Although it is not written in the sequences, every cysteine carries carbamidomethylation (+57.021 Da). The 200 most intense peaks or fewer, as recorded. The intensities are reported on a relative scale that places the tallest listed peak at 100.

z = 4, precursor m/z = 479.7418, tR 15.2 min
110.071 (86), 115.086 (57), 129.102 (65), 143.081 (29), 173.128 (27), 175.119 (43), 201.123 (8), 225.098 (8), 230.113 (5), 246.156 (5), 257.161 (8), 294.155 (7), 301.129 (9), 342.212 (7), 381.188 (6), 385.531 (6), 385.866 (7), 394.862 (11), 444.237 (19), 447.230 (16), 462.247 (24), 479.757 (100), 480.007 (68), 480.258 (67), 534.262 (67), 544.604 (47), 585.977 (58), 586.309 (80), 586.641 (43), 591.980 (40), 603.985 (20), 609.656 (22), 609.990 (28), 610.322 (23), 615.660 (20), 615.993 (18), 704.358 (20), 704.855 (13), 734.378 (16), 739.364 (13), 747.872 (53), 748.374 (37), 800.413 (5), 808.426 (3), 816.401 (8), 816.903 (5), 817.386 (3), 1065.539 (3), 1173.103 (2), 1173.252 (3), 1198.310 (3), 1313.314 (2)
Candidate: GAGVHSGERPPHSLSSNAR
Confidence: 99%
Modified residues: none
Formula: C78H126N30O27
Calculated mass: 1914.9409 Da
Intensity explained: 39%
From protein: N-alpha-acetyltransferase 30 (NAA30, Q147X3)
Residues: 129-147
Order taken from the database: G1-V4, G7-R9, P10-H12, S13-L14, S16-N17
Assignments:
- 110.071: immonium H
- 480.258: ERPP internal
- 534.262: y5
- 747.872: y14++
- 544.604: y15+++
- 175.119: y1
- 748.374: y14++ isotope
- 704.358: y13++
- 734.378: y7
- 447.230: y4
- 739.364: y14-NH3++
- 704.855: y13++ isotope
- 394.862: b12+++
- 816.401: y15++
- 294.155: GVH internal
- 381.188: GVHS internal
- 816.903: y15++ isotope
- 246.156: y2
- 1065.539: y10

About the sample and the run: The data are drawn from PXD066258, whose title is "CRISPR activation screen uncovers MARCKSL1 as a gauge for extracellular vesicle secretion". The specimen is from Homo sapiens. The digesting enzyme was trypsin. MS2 fragmentation method: HCD.